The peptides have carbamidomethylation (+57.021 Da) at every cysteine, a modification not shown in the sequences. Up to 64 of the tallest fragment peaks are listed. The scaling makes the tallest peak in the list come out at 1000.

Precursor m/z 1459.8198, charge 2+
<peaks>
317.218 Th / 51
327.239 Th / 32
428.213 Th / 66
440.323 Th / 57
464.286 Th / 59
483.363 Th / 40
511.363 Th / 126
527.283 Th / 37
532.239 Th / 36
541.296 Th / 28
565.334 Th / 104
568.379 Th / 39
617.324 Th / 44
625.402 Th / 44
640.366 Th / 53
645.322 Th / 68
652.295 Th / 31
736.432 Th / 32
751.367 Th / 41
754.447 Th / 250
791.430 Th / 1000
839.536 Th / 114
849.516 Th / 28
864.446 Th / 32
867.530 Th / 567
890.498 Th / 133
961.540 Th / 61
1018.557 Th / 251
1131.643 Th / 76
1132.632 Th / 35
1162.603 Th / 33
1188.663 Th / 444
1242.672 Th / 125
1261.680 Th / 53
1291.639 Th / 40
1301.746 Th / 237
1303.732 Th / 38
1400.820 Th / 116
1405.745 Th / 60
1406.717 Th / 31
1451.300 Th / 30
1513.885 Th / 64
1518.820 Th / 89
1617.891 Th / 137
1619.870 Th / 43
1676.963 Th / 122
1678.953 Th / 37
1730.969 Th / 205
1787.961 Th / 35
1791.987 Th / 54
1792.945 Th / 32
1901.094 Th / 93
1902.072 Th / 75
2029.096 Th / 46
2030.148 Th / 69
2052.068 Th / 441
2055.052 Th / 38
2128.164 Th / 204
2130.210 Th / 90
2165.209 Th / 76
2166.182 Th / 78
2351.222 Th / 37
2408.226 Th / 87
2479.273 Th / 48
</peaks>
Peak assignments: {"y3": 317.22, "b3": 327.24, "b4": 440.32, "y4": 464.29, "a5": 483.36, "b5": 511.36, "int(PETFG)": 532.24, "y5": 565.33, "b6": 568.38, "b7": 625.40, "int(PETFGI)": 645.32, "int(PYDYL)": 652.30, "b8-H2O": 736.43, "int(PYDYLV)": 751.37, "b8": 754.45, "y7": 791.43, "a9": 839.54, "b9-H2O": 849.52, "b9": 867.53, "y8": 890.50, "y9": 961.54, "y10": 1018.56, "y11": 1131.64, "y12": 1188.66, "b12": 1242.67, "y13": 1301.75, "y14": 1400.82, "b13": 1405.75, "parent-NH3++": 1451.30, "y15": 1513.89, "b14": 1518.82, "b15": 1617.89, "y16": 1676.96, "b16": 1730.97, "y17": 1791.99, "b18": 1901.09, "y20": 2165.21}
Candidate peptides: {"KVVLAGGELPYDYLVIGLGAVPETFGIK": 0.99}
Formula: C139H220N30O38
Share of listed intensity explained: 73%
Cleavages seen: 21 of 27
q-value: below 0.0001
Precursor neutral mass: 2917.625 Da

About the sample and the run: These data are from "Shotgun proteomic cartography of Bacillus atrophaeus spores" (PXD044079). Material from Bacillus atrophaeus ATCC 9372 was analysed. The sample: strain: ATCC 9372; material: spores; extract: SDS-PAGE single band, trypsin digest. Digestion: trypsin. For these measurements the instrument was Q Exactive HF.